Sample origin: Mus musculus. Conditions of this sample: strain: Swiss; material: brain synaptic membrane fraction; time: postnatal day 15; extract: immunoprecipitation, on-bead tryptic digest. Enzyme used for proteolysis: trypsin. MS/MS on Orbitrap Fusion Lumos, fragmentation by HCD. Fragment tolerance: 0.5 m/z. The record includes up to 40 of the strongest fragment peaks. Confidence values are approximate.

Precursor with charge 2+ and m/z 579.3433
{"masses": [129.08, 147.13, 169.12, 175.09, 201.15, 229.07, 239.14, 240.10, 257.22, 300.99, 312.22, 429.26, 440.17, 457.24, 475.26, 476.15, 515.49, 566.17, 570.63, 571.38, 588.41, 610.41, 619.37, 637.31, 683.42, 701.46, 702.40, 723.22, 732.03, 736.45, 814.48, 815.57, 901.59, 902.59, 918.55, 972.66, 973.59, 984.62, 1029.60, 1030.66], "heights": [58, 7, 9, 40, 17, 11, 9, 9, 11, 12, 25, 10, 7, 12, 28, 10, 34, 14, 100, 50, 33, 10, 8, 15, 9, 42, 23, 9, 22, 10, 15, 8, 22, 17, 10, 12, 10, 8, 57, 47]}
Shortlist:
1) KGASLLLYHR (99%)
Molecular formula: C53H88N16O13; Precursor error: +0.3 ppm; Bond coverage: 9 of 9; Observed mass: 1156.672 Da
Identified fragments: 175.09 is y1+, 312.22 is y2+, 475.26 is y3+, 588.41 is y4+, 701.46 is y5+, 814.48 is y6+, 901.59 is y7+, 972.66 is y8+, 1029.60 is y9+, 515.49 is y9++, 257.22 is b3+, 683.42 is b7+, 169.12 is b2-NH3+, 239.14 is b3-H2O+, 440.17 is b5-NH3+, 457.24 is b5+ or y3-H2O+, 570.63 is prec-H2O++, 476.15 is y3+ 13C, 702.40 is y5+ 13C, 815.57 is y6+ 13C, 1030.66 is y9+ 13C